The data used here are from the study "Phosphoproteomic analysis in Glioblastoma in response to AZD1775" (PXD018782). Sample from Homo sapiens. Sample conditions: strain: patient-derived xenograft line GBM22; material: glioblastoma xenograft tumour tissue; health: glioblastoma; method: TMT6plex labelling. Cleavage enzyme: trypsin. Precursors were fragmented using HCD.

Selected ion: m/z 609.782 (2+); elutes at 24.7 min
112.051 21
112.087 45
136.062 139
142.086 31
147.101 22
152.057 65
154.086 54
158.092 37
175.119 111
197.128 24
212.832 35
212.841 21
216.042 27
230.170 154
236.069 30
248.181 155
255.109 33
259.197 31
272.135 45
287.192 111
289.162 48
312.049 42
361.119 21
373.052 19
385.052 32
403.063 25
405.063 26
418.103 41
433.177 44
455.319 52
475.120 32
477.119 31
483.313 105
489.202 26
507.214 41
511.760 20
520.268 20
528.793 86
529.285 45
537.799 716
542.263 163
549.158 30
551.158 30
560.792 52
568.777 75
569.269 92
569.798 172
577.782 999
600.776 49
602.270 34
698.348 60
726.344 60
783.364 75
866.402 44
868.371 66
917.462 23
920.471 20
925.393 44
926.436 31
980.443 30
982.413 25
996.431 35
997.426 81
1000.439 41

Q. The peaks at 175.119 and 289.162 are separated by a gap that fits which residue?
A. The distance between the peaks is 114.043, which fits the residue mass of asparagine (N), 114.043.

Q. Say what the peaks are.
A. 175.119 y1 | 289.162 y2 | 287.192 b1 | 483.313 b3 | 726.344 b4 | 783.364 b5 | 158.092 y1-NH3 | 272.135 y2-NH3 | 868.371 y7-CH4SO | 866.402 b6-CH4SO | 980.443 b7-CH4SO | 259.197 a1 | 455.319 a3 | 698.348 a4 | 560.792 precursor-H3PO4(2+) | 577.782 precursor-CH4SO(2+) | 600.776 precursor-H2O(2+) | 112.087 R-NH3 immonium | 216.042 Y(ph) immonium | 230.170 cleaved tag

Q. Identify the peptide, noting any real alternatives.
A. [TMT6plex]-GPVY[Phospho]GM[Oxidation]NR (very strong)

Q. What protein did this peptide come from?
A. E3 SUMO-protein ligase RanBP2 (RANBP2, P49792), residues 900 to 907.

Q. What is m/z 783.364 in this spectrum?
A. The peak at m/z 783.364 comes from b5, that is, the first 5 residues (GPVYG), charge 1+.

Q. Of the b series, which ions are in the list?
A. b1, b3, b4 and b5.

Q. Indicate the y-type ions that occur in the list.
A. y1 and y2.